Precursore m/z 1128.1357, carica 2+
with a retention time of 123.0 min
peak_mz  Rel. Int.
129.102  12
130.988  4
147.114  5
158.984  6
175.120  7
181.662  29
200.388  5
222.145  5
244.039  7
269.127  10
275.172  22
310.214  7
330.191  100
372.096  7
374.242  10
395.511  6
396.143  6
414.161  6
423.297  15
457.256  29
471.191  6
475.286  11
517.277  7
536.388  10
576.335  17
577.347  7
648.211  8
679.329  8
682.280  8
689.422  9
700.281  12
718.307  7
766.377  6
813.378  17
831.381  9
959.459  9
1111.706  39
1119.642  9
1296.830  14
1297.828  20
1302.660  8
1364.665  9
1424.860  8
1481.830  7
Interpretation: SGGTEGTQLQGKPVILLTTVGAK (probable)
Molecular formula: C98H171N27O33; Monoisotopic mass: 2254.2533 Da; Precursor error: +1.6 ppm; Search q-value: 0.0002; Protein match: F420H(2)-dependent quinone reductase Rv1558 (Rv1558, P9WP11); Organism: Mycobacterium tuberculosis; Measured neutral mass: 2254.257 Da; Residues whose order the peaks leave open: S1-Q8, G11-K12, P13-L16, G21-A22
Fragment annotation: 129.10 [y1-H2O]; 147.11 [y1]; 275.17 [y3]; 310.21 [int(PVI)]; 374.24 [y4]; 414.16 [b5-H2O]; 423.30 [int(PVIL)]; 471.19 [b6-H2O]; 475.29 [y5]; 576.34 [y6]; 689.42 [y7]; 700.28 [b8-H2O]; 718.31 [b8]; 813.38 [b9-H2O]; 831.38 [b9]; 959.46 [b10]; 1111.71 [y11]; 1119.64 [parent-NH3++]; 1296.83 [y13]; 1297.83 [y13 isotope]; 1424.86 [y14]

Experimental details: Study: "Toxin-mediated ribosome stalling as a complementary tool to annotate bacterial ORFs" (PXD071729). The sample was sourced from Mycobacterium tuberculosis H37Rv. Protease used: trypsin. Mass spectrometer used: Orbitrap Eclipse.